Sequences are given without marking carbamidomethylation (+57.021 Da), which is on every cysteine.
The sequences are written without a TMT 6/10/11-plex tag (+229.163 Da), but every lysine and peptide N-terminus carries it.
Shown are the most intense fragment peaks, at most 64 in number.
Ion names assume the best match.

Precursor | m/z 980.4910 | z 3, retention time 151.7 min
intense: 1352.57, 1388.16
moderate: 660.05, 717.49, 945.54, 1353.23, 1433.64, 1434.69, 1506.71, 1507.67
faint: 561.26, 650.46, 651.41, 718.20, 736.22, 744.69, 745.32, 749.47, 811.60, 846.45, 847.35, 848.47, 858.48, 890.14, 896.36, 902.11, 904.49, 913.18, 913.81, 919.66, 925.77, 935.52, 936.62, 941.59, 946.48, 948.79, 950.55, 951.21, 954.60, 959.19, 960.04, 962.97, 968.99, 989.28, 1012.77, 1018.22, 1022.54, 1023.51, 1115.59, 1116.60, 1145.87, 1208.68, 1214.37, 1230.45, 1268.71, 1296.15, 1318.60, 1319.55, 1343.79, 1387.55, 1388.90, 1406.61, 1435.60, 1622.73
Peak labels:
y5 650.46
y6 +V 749.47
y7 +V 848.47
y8 +S 935.52
y9 +S 1022.54
y11 +SV 1208.68
y13 +PQ 1433.64
y13^2 717.49
y15^2 +ST 811.60
y18^2 +TNA 954.60
b5 745.32
b6 +T 846.45
b7 +V 945.54
b11^2 660.05
b13 +ST 1506.71
b22^2 1214.37
b24^2 +YL 1352.57
b25^2 +A 1388.16
b9-H2O 1115.59
y5 iso1 651.41
y8 iso1 936.62
b7 iso1 946.48
y9 iso1 1023.51
b9-H2O iso1 1116.60
y13 iso1 1434.69
b13 iso1 1507.67
Possible identities:
1. TETPSTVSTNASTPQSVSSVVHYLAM[Oxidation] (confidence 99%)
Mass error: +2.7 ppm | Bond coverage: 15 of 25 | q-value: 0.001 | Protein: Bromodomain adjacent to zinc finger domain protein 1A (BAZ1A, Q9NRL2) | Peptide ends: one end was not made by the enzyme | Stretches of unproven order: T1-S5, T9-A11, S12-T13, P14-Q15, S16-V17, Y23-L24

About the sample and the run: Derived from Homo sapiens. Recorded for this sample: run type: fraction series; strain: Jurkat; material: cells; health: T-cell acute lymphoblastic leukemia cell line; time: 4 hours; tmt channels: vehicle (DMSO) x3, ALV1 1 µM, ALV2 1 µM; fraction: 1. Digestion was done with trypsin. These are CID spectra acquired on Orbitrap Fusion Lumos. Low-resolution MS/MS; allow 0.5 m/z on fragment masses.